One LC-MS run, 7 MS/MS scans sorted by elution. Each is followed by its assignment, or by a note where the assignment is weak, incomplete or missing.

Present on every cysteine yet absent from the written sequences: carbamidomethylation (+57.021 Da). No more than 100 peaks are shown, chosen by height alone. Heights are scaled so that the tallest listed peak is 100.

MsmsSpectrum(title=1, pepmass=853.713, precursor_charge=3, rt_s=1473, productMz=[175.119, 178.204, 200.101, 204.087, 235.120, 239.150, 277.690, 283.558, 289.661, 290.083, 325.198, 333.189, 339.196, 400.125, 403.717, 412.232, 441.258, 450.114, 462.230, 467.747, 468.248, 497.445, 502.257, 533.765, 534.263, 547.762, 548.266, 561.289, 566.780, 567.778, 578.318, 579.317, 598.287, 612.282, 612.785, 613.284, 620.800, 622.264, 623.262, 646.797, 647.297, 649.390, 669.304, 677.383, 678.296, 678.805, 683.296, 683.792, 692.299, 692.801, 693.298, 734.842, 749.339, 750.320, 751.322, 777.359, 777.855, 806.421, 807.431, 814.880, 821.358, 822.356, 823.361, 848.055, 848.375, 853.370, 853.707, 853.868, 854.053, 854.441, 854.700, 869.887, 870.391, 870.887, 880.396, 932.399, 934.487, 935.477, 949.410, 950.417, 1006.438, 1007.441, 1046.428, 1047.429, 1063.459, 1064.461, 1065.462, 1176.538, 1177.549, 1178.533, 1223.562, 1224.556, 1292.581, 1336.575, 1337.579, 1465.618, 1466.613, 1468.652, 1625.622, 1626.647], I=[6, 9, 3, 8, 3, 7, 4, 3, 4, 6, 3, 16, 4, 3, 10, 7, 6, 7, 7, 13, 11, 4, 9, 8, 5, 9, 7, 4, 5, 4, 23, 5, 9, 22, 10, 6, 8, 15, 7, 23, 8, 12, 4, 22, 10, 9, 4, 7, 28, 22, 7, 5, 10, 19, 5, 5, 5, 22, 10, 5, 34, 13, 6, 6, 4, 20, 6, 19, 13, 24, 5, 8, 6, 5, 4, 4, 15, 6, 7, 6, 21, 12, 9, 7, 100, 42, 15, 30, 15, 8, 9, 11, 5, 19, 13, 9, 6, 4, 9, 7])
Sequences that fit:
#1 VRQGHVEQCECLGGQAQCEGTR, almost certain, 99%
Elemental formula: C99H163N37O37S3; Precursor neutral mass: 2558.117 Da
Peak labels: 175.119 y1, 200.101 int(QA), 239.150 b2-NH3, 289.661 b5(2+), 290.083 int(CE), 333.189 y3, 339.196 b6(2+), 403.717 b7(2+), 441.258 b4, 450.114 int(CEC), 462.230 y4, 467.747 b8(2+), 468.248 b8(2+) isotope, 547.762 b9(2+), 548.266 b9(2+) isotope, 561.289 b5-NH3, 578.318 b5, 579.317 b5 isotope, 612.282 b10(2+), 612.785 b10(2+) isotope, 613.284 b10(2+) 2nd isotope, 622.264 y5, 623.262 y5 isotope, 649.390 a6, 677.383 b6, 683.296 b11-H2O(2+), 683.792 b11-NH3(2+), 692.299 b11(2+), 692.801 b11(2+) isotope, 693.298 b11(2+) 2nd isotope, 750.320 y6, 751.322 y6 isotope, 777.359 b13(2+), 777.855 b13(2+) isotope, 806.421 b7, 807.431 b7 isotope, 821.358 y7, 822.356 y7 isotope, 823.361 y7 2nd isotope, 869.887 b15(2+), 870.391 b15(2+) isotope, 870.887 b15(2+) 2nd isotope, 932.399 y8-NH3, 934.487 b8, 949.410 y8, 950.417 y8 isotope, 1006.438 y9, 1007.441 y9 isotope, 1046.428 y10-NH3, 1047.429 y10-NH3 isotope, 1063.459 y10, 1064.461 y10 isotope, 1065.462 y10 2nd isotope, 1176.538 y11, 1177.549 y11 isotope, 1223.562 b10, 1224.556 b10 isotope, 1336.575 y12, 1337.579 y12 isotope, 1465.618 y13, 1466.613 y13 isotope

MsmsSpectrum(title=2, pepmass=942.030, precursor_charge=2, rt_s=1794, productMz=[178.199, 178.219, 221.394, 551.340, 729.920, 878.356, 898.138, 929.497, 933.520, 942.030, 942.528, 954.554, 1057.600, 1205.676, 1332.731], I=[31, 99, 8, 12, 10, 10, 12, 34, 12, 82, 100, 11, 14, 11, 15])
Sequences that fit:
#1 TKAHIQFKPTLSQQQK, about even, 60%
Precursor neutral mass: 1882.045 Da
Peak labels: 551.340 b5, 929.497 y8, 933.520 parent-NH3(2+), 942.030 parent(2+), 942.528 parent(2+) isotope, 954.554 b8, 1057.600 y9, 1332.731 y11

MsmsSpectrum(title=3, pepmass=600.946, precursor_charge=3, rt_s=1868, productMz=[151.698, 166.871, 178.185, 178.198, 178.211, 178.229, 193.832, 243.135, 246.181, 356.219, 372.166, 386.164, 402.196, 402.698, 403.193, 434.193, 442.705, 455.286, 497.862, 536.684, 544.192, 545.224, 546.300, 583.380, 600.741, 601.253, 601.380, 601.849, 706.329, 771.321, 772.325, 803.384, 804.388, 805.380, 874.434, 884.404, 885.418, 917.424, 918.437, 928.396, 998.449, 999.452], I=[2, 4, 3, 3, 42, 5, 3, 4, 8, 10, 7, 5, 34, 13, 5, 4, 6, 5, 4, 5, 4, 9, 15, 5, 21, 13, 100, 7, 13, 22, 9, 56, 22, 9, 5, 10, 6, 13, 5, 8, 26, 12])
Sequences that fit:
#1 NCRNPELNPCSVNAR, highly likely, 90%
Elemental formula: C70H117N27O25S2; Precursor neutral mass: 1799.816 Da
Peak labels: 243.135 int(EL), 386.164 b6(2+), 402.196 y7(2+), 402.698 y7(2+) isotope, 434.193 b7-NH3(2+), 442.705 b7(2+), 545.224 b4, 546.300 y5, 706.329 y6, 771.321 b6, 772.325 b6 isotope, 803.384 y7, 804.388 y7 isotope, 884.404 b7, 917.424 y8, 998.449 b8, 999.452 b8 isotope

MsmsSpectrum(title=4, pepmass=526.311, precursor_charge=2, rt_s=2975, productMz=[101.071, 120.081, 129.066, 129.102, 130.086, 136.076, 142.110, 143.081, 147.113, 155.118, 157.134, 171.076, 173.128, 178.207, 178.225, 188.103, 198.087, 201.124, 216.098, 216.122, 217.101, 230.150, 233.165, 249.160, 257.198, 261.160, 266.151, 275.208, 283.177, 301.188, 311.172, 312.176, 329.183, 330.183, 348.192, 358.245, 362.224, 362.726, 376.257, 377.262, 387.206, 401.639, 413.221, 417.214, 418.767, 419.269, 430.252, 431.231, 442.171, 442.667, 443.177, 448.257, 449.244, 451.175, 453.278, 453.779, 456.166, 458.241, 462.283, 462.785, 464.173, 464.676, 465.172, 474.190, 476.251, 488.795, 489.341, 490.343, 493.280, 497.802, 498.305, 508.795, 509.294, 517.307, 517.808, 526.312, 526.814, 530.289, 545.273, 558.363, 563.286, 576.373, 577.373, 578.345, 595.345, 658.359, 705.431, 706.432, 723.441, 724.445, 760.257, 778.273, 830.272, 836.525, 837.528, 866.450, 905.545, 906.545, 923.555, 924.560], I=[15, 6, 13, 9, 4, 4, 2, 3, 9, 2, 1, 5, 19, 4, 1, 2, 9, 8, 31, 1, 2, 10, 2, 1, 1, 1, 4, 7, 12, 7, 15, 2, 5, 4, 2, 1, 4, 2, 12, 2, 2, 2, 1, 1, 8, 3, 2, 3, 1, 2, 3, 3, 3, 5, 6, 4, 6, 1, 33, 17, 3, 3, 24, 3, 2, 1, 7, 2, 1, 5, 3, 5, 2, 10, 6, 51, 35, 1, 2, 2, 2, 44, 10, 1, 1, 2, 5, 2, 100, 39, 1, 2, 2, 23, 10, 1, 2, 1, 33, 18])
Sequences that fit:
#1 GASLFSITKK, almost certain, 99%
Elemental formula: C48H82N12O14; Precursor neutral mass: 1050.607 Da
Peak labels: 101.071 a2, 120.081 immonium F, 129.066 b2, 129.102 y1-H2O, 130.086 y1-NH3, 147.113 y1, 173.128 int(SL-CO), 188.103 a3, 198.087 b3-H2O, 201.124 int(SL), 216.098 b3, 217.101 b3 isotope, 230.150 int(TK), 233.165 int(LF-CO), 257.198 y2-H2O, 261.160 int(LF), 275.208 y2, 301.188 a4, 311.172 b4-H2O, 312.176 b4-H2O isotope, 329.183 b4, 330.183 int(SLF-H2O), 348.192 int(SLF), 358.245 y3-H2O, 362.224 y6(2+), 362.726 y6(2+) isotope, 376.257 y3, 377.262 y3 isotope, 418.767 y7(2+), 419.269 y7(2+) isotope, 448.257 a5, 449.244 int(FSIT), 453.278 y8-H2O(2+), 453.779 y8-H2O(2+) isotope, 458.241 b5-H2O, 462.283 y8(2+), 462.785 y8(2+) isotope, 476.251 b5, 488.795 y9-H2O(2+), 489.341 y4, 490.343 y4 isotope, 497.802 y9(2+), 498.305 y9(2+) isotope, 517.307 parent-H2O(2+), 517.808 parent-H2O(2+) isotope, 526.312 parent(2+), 526.814 parent(2+) isotope, 545.273 b6-H2O, 558.363 y5-H2O, 563.286 b6, 576.373 y5, 577.373 y5 isotope, 658.359 b7-H2O, 705.431 y6-H2O, 706.432 y6-H2O isotope, 723.441 y6, 724.445 y6 isotope, 836.525 y7, 837.528 y7 isotope, 905.545 y8-H2O, 906.545 y8-H2O isotope, 923.555 y8, 924.560 y8 isotope

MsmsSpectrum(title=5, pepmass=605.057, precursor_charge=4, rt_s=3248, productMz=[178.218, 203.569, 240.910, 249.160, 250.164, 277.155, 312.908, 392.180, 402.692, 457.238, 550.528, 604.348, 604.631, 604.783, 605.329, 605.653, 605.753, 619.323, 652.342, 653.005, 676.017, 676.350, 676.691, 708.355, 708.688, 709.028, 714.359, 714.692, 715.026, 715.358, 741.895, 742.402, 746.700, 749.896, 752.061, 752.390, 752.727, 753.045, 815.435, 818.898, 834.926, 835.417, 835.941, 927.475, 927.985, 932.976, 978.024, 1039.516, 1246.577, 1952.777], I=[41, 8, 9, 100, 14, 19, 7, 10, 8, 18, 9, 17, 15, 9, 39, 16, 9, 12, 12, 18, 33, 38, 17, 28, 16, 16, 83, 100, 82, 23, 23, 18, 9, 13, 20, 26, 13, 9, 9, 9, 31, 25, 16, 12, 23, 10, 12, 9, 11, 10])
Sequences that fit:
#1 YLDATGQWGKVGVEHRDQVMK, highly likely, 90%
Elemental formula: C106H165N31O32S; Precursor neutral mass: 2416.199 Da
Peak labels: 249.160 a2, 250.164 a2 isotope, 277.155 b2, 392.180 b3, 457.238 y7(2+), 652.342 y17(3+), 676.017 y18(3+), 676.350 y18(3+) isotope, 676.691 y18(3+) 2nd isotope, 714.359 y19(3+), 714.692 y19(3+) isotope, 715.026 y19(3+) 2nd isotope, 715.358 y19(3+) 3rd isotope, 741.895 y13(2+), 742.402 y13(2+) isotope, 752.061 y20(3+), 752.390 y20(3+) isotope, 752.727 y20(3+) 2nd isotope, 834.926 y14(2+), 927.475 y16(2+), 927.985 y16(2+) isotope

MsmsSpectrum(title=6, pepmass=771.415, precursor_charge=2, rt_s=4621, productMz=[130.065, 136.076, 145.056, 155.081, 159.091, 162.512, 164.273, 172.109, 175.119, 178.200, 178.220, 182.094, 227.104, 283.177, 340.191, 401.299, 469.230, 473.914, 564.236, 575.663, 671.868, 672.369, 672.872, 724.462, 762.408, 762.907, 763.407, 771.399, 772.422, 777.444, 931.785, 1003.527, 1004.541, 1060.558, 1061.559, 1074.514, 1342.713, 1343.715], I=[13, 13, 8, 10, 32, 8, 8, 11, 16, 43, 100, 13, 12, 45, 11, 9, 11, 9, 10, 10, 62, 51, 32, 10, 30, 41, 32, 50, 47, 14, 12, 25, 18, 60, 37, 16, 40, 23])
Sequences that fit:
#1 QAPGKGPEWVGFIR, highly likely, 90%
Elemental formula: C72H108N20O18; Precursor neutral mass: 1540.815 Da
Peak labels: 155.081 int(PG), 159.091 immonium W, 172.109 a2, 175.119 y1, 182.094 b2-H2O, 227.104 int(PE), 283.177 int(PGK), 671.868 y12(2+), 672.369 y12(2+) isotope, 672.872 y12(2+) 2nd isotope, 762.408 parent-H2O(2+), 762.907 parent-NH3(2+), 763.407 parent-NH3(2+) isotope, 777.444 y6, 1003.527 y8, 1060.558 y9, 1061.559 y9 isotope, 1342.713 y12, 1343.715 y12 isotope

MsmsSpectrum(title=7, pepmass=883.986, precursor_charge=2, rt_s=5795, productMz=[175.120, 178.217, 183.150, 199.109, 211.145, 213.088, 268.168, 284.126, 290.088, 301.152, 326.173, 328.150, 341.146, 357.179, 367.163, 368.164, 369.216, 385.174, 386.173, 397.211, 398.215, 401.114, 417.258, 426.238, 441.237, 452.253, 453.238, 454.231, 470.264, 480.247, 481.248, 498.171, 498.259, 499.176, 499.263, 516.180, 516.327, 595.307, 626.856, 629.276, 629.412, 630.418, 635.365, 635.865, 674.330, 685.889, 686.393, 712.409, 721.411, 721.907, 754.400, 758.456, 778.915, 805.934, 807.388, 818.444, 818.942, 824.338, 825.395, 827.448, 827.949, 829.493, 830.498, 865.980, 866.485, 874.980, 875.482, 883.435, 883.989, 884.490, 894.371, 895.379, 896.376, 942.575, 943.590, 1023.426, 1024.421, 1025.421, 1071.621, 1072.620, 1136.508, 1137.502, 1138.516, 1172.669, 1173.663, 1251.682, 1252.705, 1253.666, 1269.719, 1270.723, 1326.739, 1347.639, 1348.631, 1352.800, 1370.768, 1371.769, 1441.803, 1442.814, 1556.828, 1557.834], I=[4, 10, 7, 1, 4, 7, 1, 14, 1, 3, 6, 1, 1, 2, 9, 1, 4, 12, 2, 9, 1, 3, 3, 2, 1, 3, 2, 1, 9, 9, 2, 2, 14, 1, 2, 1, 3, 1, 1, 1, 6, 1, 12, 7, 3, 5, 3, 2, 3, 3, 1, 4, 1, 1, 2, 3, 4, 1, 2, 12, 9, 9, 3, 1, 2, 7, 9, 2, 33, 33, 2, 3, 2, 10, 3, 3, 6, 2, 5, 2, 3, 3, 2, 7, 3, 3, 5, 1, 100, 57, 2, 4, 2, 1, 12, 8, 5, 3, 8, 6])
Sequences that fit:
#1 LPDATPTELAELVNKR, almost certain, 99%
Elemental formula: C77H131N21O26; Precursor neutral mass: 1765.957 Da
Peak labels: 175.120 y1, 183.150 a2, 199.109 int(TP), 211.145 b2, 213.088 int(PD), 284.126 int(PDA), 326.173 b3, 328.150 int(PTE), 369.216 a4, 385.174 int(PDAT), 397.211 b4, 398.215 b4 isotope, 417.258 y3, 441.237 int(PTEL), 470.264 a5, 480.247 b5-H2O, 481.248 b5-H2O isotope, 498.259 b5, 499.263 b5 isotope, 516.327 y4, 595.307 b6, 626.856 y11-NH3(2+), 629.412 y5, 630.418 y5 isotope, 635.365 y11(2+), 635.865 y11(2+) isotope, 685.889 y12(2+), 686.393 y12(2+) isotope, 712.409 y13-H2O(2+), 721.411 y13(2+), 721.907 y13(2+) isotope, 758.456 y6, 778.915 y14(2+), 807.388 b8-H2O, 818.444 y15-H2O(2+), 818.942 y15-NH3(2+), 825.395 b8, 827.448 y15(2+), 827.949 y15(2+) isotope, 829.493 y7, 830.498 y7 isotope, 874.980 parent-H2O(2+), 875.482 parent-NH3(2+), 883.989 parent(2+), 884.490 parent(2+) isotope, 942.575 y8, 1071.621 y9, 1072.620 y9 isotope, 1172.669 y10, 1173.663 y10 isotope, 1252.705 y11-NH3, 1269.719 y11, 1270.723 y11 isotope, 1370.768 y12, 1371.769 y12 isotope, 1441.803 y13, 1442.814 y13 isotope, 1556.828 y14, 1557.834 y14 isotope

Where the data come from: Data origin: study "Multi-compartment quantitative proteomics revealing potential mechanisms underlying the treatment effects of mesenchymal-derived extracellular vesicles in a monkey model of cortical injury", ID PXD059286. Source organism: Macaca mulatta. Recorded for this sample: material: depleted plasma; health: cortical injury of primary motor cortex; time: 14 days after injury (before second infusion). The peptides result from digestion with trypsin. Data were collected with HCD fragmentation on Orbitrap Fusion Lumos.